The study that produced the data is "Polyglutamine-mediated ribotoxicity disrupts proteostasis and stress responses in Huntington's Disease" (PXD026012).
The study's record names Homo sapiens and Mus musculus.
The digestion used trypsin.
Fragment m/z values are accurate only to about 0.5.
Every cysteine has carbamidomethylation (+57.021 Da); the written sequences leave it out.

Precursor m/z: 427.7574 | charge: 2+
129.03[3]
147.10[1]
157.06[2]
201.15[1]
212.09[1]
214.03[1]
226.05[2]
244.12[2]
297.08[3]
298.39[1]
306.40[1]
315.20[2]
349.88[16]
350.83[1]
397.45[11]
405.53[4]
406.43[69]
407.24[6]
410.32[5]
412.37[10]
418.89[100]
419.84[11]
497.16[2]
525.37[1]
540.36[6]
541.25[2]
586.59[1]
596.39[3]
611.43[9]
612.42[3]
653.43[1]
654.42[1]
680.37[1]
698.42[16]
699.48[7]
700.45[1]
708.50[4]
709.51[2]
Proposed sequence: [Carbamyl]-LSAKPPAK
Estimated probability: 0.85
PTMs: carbamylation on the N-terminus | Formula: C38H67N11O11 | Mass error: -2.2 ppm | Explained intensity: 56% | Bonds covered: 4 of 7 | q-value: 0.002 | From protein: Non-histone chromosomal protein HMG-14 (HMGN1, P05114) | Taxon: Homo sapiens | Precursor neutral mass: 853.500 Da
Ion assignments:
ion	m/z
parent-H2O(2+)	418.89
y7(2+)	349.88
y7	698.42
y4	412.37
y6	611.43
y7 iso1	699.48
b7	708.50
b3-H2O	297.08
y6 iso1	612.42
b2-H2O	226.05
b1	157.06
b2	244.12
b7 iso1	709.51
y1	147.10